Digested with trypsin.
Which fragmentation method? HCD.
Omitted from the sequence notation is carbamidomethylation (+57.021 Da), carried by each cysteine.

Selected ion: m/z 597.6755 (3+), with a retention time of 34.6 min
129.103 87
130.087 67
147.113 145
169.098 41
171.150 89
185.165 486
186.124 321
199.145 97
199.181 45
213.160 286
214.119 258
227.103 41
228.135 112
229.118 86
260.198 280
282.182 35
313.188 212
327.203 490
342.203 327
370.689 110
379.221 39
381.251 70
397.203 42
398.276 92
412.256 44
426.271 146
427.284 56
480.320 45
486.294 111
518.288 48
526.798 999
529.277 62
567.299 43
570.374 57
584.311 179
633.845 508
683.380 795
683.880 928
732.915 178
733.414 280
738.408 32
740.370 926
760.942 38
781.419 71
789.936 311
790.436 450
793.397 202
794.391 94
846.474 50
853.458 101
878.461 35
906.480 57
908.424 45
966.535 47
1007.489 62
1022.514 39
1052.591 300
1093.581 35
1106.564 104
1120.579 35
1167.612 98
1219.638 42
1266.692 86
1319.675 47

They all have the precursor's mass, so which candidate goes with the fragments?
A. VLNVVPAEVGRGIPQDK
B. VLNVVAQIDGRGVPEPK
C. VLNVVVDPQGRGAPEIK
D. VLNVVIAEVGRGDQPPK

Selected: C, VLNVVVDPQGRGAPEIK.

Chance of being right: 0.99
What each peak is:
  147.113 y1
  260.198 y2
  486.294 y4
  1052.591 y10
  526.798 y10(2+)
  1167.612 y11
  584.311 y11(2+)
  1266.692 y12
  633.845 y12(2+)
  683.380 y13(2+)
  732.915 y14(2+)
  789.936 y15(2+)
  846.474 y16(2+)
  213.160 b2
  327.203 b3
  426.271 b4
  129.103 y1-18
  130.087 y1-17
  518.288 y10-17(2+)
  781.419 y15-17(2+)
  185.165 a2
  398.276 a4
  169.098 int. AP
  171.150 int. VV-28
  186.124 int. NV-28
  199.145 int. VV
  214.119 int. NV
  227.103 int. PE
  228.135 int. LN
  313.188 int. NVV
  412.256 int. NVVV
  567.299 int. PQGRGA
  683.880 y13(2+) isotope
  733.414 y14(2+) isotope
  790.436 y15(2+) isotope